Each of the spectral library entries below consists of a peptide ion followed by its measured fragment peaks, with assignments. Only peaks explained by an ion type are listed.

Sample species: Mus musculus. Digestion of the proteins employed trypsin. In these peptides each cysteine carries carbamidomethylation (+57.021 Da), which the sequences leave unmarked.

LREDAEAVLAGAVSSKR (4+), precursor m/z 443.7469
102.055 366 imm(E)
175.119 393 y1
200.103 176 AGA internal
288.677 211 y5(2+)
352.707 599 y7(2+)
388.224 999 y8(2+)
477.279 716 y4
576.348 501 y5
585.299 525 b5
704.404 794 y7
714.339 787 b6
757.382 202 a7
775.443 696 y8
785.377 928 b7
884.448 310 b8
Match probability: 99%